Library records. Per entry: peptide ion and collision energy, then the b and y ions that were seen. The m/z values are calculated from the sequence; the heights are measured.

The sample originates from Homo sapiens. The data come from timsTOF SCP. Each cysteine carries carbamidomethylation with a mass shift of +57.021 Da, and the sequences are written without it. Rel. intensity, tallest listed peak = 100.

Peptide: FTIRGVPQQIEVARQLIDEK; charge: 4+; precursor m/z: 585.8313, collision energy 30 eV
BEGIN PEAKS
	276.155/54 y2
	391.182/56 y3
	450.259/75 b8^2
	514.288/53 b9^2
	536.311/65 y9^2
	575.330/51 b5
	600.833/37 y10^2
	674.398/100 b6
	684.885/5 b12^2
	721.404/73 y12^2
END PEAKS

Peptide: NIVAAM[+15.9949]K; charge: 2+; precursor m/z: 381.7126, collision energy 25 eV
BEGIN PEAKS
	294.148/80 y2
	327.203/68 b3
	365.185/97 y3
	436.222/100 y4
	535.291/80 y5
END PEAKS

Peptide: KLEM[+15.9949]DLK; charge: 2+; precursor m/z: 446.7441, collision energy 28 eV
BEGIN PEAKS
	242.186/34 b2
	260.197/44 y2
	371.229/54 b3
	375.224/42 y3
	518.264/39 b4
	522.259/40 y4
	633.291/100 b5
	651.302/57 y5
	746.375/45 b6
	764.386/70 y6
END PEAKS

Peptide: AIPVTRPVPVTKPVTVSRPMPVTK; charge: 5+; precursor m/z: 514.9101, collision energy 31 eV
BEGIN PEAKS
	248.160/29 y2
	444.282/43 y4
	507.792/49 y9^2
	558.316/100 y10^2
	607.850/5 y11^2
	656.376/92 y12^2
	672.375/34 y6
	820.482/52 y15^2
	828.476/5 y7
	828.514/24 b16^2
	915.508/24 y8
	1014.576/30 y9
END PEAKS

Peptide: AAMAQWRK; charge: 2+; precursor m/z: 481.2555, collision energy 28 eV
BEGIN PEAKS
	274.122/43 b3
	345.159/31 b4
	473.218/35 b5
	489.293/81 y3
	617.352/88 y4
	688.389/100 y5
	819.429/40 y6
END PEAKS

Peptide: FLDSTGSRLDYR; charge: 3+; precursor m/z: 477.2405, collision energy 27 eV
BEGIN PEAKS
	261.160/38 b2
	338.182/100 y2
	376.187/19 b3
	453.209/17 y3
	484.251/35 y8^2
	527.767/67 y9^2
	566.293/30 y4
	585.281/78 y10^2
	641.823/47 y11^2
END PEAKS

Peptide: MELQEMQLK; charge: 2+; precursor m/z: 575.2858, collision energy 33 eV
BEGIN PEAKS
	260.197/9 y2
	261.090/37 b2
	374.174/19 b3
	388.255/32 y3
	502.233/16 b4
	519.296/37 y4
	631.276/14 b5
	648.339/100 y5
	762.316/21 b6
	776.397/73 y6
	889.481/79 y7
	1003.459/14 b8
	1018.524/8 y8
END PEAKS

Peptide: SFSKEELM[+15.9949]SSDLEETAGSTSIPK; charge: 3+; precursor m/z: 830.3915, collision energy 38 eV
BEGIN PEAKS
	244.166/29 y2
	357.250/19 y3
	431.237/35 y9^2
	444.282/50 y4
	450.235/28 b4
	484.723/4 b8^2
	528.239/34 b9^2
	545.329/31 y5
	579.277/28 b5
	616.822/40 y12^2
	629.269/49 b11^2
	632.361/26 y6
	674.336/25 y13^2
	685.811/38 b12^2
	689.383/100 y7
	708.320/27 b6
	750.332/29 b13^2
	760.420/56 y8
	814.853/49 b14^2
	821.404/11 b7
	861.468/32 y9
	865.377/25 b15^2
	968.439/14 b8
	972.923/22 b18^2
	990.510/29 y10
	1119.553/25 y11
	1128.033/19 y21^2
	1232.637/29 y12
	1347.664/8 y13
	1370.614/18 b12
	1499.657/17 b13
END PEAKS

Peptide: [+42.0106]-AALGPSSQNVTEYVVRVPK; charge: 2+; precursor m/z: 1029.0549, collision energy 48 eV
BEGIN PEAKS
	298.176/100 b3
	355.198/67 b4
	499.335/92 y4
	598.404/71 y5
	697.472/61 y6
	754.373/86 b8
	860.535/46 y7
	868.416/82 b9
	967.484/93 b10
	1068.532/63 b11
	1090.625/41 y9
END PEAKS

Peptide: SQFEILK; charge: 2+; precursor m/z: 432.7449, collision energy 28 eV
BEGIN PEAKS
	260.197/58 y2
	363.166/93 b3
	373.281/100 y3
	492.209/50 b4
	502.324/58 y4
	649.392/86 y5
END PEAKS

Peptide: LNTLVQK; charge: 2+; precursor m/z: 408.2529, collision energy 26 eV
BEGIN PEAKS
	275.171/54 y2
	329.182/40 b3
	374.240/60 y3
	442.266/32 b4
	487.324/42 y4
	541.334/37 b5
	588.372/63 y5
	702.414/100 y6
END PEAKS